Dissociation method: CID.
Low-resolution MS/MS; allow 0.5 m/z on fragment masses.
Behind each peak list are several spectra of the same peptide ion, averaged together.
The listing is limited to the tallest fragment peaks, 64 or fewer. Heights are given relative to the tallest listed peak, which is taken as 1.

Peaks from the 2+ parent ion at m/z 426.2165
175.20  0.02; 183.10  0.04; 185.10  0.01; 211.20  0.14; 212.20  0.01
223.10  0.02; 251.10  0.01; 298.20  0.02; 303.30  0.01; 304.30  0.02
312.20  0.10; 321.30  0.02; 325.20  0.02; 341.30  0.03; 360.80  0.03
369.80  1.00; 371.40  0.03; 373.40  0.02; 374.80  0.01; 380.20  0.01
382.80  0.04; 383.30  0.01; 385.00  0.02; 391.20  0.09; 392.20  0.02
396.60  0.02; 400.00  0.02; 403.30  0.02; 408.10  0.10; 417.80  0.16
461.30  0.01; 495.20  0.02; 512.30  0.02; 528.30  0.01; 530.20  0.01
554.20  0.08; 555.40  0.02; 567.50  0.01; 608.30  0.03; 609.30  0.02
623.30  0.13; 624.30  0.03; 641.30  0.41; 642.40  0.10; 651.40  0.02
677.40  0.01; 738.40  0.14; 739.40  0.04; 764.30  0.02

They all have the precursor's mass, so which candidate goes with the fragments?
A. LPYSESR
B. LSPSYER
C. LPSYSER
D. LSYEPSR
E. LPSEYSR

Answer: C
Matches (b and y ions) = 9 for A, 9 for B, 12 for C, 5 for D and 9 for E.

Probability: 99%
Peak annotations:
183.10  a2+
211.20  b2+
312.20  y5-H2O++
360.80  y6-H2O++
369.80  y6++
391.20  y3+
392.20  y3+ M+1
554.20  y4+
623.30  y5-H2O+
641.30  y5+
642.40  y5+ M+1
738.40  y6+
739.40  y6+ M+1